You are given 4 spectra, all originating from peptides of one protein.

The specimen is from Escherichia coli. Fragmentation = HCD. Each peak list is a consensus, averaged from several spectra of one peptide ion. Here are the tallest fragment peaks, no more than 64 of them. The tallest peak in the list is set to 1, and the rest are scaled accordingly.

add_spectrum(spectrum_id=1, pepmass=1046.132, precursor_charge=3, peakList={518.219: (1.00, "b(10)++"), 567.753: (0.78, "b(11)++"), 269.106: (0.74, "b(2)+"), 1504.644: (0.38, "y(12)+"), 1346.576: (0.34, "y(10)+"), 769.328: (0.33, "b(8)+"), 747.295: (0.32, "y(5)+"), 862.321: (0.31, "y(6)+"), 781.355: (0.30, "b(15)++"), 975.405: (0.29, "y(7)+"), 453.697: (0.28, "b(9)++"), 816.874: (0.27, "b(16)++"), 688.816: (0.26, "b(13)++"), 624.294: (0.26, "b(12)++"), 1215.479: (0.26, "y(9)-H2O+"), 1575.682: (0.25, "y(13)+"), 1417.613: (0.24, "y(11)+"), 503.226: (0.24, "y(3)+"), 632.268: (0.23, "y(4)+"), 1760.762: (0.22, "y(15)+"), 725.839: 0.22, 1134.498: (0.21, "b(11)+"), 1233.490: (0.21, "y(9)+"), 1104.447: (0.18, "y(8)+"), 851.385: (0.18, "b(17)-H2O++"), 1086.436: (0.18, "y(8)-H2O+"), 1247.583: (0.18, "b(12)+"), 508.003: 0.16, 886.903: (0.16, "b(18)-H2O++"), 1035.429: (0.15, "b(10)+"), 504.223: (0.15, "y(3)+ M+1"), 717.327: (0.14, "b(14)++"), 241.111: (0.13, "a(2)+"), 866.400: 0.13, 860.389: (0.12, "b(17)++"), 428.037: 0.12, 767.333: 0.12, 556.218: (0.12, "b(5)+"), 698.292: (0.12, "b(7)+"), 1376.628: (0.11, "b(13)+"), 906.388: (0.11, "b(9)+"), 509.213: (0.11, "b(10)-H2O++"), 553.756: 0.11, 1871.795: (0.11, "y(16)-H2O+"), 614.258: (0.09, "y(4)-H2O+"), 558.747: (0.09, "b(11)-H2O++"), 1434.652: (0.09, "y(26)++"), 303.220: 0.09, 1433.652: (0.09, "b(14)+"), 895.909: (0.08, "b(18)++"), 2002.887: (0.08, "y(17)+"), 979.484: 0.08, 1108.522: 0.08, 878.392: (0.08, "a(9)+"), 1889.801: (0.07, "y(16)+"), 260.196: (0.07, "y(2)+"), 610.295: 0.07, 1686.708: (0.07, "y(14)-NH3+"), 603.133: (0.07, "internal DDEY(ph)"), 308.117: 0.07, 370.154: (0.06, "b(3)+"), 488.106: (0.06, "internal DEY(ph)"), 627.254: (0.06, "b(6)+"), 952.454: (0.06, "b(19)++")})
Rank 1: HMTADAAAHEVIEGQASALEELDDEY(ph)LK
Estimated probability: 99%

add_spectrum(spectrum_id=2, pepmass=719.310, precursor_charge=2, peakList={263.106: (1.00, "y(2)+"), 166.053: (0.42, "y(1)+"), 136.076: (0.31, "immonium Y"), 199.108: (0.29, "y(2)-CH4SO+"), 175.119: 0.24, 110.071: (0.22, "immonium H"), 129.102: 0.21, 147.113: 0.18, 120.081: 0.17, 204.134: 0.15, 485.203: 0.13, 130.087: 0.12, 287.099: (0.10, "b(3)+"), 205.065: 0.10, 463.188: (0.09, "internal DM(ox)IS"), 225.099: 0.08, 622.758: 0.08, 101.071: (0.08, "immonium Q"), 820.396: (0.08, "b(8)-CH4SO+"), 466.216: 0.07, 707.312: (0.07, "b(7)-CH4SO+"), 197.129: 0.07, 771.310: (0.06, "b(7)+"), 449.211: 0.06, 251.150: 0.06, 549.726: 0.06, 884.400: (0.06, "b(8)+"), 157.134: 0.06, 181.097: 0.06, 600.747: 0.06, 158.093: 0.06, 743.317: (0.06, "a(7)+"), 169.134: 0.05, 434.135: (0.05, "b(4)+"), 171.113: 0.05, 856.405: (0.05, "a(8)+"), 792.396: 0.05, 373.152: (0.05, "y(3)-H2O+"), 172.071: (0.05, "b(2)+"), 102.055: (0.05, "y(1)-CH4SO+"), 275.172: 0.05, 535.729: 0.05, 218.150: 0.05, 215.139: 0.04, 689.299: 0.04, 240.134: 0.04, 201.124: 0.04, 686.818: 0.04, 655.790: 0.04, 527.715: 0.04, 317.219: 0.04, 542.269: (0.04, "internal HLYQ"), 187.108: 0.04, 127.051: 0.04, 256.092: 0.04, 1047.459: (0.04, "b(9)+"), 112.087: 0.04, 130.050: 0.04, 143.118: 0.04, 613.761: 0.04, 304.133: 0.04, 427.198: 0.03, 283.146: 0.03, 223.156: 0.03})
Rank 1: GNDM(ox)ISHLYQPM(ox)
Estimated probability: 99%

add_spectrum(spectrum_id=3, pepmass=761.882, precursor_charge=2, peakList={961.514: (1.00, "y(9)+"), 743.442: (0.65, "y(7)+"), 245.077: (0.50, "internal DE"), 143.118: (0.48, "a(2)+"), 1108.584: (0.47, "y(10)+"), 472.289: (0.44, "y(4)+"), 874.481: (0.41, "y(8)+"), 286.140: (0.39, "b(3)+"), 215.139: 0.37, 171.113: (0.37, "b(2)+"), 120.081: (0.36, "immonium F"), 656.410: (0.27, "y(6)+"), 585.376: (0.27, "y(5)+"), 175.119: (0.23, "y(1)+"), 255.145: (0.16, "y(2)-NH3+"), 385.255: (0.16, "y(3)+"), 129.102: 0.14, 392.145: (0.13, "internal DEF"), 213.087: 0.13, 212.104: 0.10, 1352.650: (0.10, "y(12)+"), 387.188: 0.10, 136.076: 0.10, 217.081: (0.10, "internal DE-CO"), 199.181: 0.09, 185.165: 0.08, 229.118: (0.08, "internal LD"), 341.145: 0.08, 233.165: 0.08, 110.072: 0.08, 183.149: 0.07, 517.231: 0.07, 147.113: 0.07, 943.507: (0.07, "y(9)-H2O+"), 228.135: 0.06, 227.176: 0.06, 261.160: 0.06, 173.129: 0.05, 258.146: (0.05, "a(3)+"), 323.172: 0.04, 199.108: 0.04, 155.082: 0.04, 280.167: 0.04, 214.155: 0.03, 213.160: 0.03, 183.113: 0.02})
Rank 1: GLDEFSMSAISIPR
Estimated probability: 99%

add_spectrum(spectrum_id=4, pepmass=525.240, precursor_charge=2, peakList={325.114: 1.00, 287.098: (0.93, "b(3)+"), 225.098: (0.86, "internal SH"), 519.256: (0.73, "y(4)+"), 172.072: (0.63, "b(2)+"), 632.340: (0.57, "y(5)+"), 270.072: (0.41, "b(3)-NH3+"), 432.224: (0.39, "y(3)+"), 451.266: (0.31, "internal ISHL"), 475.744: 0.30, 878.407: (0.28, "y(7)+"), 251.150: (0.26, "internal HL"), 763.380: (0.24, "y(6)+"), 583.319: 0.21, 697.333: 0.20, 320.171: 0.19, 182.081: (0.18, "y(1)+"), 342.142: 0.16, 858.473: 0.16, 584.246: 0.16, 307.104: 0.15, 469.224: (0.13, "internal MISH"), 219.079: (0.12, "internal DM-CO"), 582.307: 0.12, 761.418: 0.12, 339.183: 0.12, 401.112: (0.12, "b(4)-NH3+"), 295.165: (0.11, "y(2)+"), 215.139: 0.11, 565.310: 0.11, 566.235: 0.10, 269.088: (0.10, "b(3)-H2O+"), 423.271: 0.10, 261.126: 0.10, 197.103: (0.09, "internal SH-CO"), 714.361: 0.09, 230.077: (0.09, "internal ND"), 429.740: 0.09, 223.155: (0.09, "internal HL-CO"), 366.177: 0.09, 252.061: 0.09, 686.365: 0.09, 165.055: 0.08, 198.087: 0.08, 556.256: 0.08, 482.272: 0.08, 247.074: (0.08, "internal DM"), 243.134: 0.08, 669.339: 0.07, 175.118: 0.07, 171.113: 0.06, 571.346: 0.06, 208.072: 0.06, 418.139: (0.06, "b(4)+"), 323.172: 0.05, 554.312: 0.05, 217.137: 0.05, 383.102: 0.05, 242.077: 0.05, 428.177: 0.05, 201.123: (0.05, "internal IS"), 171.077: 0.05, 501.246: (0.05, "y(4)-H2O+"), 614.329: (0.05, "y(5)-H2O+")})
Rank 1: GNDMISHLY
Estimated probability: 99%

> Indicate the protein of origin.
Phosphoenolpyruvate-protein phosphotransferase (ptsI, P08839).

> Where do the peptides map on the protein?
HMTADAAAHEVIEGQASALEELDDEYLK (97-124), GNDMISHLY (466-474), GNDMISHLYQPM (466-477), GLDEFSMSAISIPR (519-532).

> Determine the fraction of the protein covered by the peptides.
54 of 575 residues; coverage 9%.